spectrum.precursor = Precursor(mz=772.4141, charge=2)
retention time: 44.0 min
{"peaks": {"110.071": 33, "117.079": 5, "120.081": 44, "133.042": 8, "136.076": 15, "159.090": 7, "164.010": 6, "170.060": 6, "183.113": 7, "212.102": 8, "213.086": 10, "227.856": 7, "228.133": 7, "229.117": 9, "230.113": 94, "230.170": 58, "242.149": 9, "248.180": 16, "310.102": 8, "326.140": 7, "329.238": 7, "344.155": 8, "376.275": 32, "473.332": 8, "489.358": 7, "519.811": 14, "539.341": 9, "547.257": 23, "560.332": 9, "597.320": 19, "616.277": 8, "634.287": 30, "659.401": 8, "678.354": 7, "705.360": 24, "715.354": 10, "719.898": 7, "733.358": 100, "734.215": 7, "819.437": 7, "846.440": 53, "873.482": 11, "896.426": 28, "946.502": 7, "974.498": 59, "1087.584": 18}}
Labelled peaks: {"y2": 230.113, "y3": 344.155, "b3": 547.257, "b4": 634.287, "b5": 733.358, "b6": 846.440, "b7": 974.498, "b8": 1087.584, "y2-H2O": 212.102, "y2-NH3": 213.086, "b4-H2O": 616.277, "a5": 705.360, "a7": 946.502, "internal LN": 228.133, "internal IQ": 242.149, "intact tag": 230.170}
Proposed peptide: (tmt)-SDDSVIQLLNPN (99%)
PTMs: a TMT 6/10/11-plex tag on the N-terminus
Matched intensity: 58%
Cleavages seen: 8 of 11
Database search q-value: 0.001
Termini: one end was not made by the enzyme

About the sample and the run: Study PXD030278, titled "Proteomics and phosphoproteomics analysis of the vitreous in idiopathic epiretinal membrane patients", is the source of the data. Taxon: Homo sapiens. Experimental condition: material: vitreous humor. Cleavage enzyme: trypsin. Mass spectrometer Orbitrap Exploris 480, fragmentation HCD.